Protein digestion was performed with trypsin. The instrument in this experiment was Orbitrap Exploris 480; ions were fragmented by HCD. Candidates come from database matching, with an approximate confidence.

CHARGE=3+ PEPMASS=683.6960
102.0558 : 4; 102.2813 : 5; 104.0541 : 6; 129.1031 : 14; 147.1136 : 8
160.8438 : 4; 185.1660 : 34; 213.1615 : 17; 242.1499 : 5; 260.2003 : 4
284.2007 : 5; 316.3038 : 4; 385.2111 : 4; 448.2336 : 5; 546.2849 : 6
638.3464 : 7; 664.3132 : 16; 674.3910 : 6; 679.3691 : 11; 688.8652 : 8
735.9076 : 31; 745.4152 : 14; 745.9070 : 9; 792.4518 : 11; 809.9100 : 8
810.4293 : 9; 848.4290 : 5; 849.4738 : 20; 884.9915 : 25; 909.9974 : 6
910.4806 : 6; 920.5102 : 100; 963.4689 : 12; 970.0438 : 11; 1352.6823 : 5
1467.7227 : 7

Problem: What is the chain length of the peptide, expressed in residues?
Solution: 19 residues long.

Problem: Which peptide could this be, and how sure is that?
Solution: ETSLEITALKDALSEAMAR
Estimated probability: 0.99

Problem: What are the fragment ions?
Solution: 102.0558 -> a1; 104.0541 -> Imm-M; 448.2336 -> y4; 546.2849 -> y10^2; 638.3464 -> y12^2; 664.3132 -> y6; 688.8652 -> y13^2; 745.4152 -> y14^2; 848.4290 -> y8; 909.9974 -> y17^2; 963.4689 -> y9

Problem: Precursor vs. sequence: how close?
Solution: The error is +9.8 ppm, given a calculated m/z of 683.6893.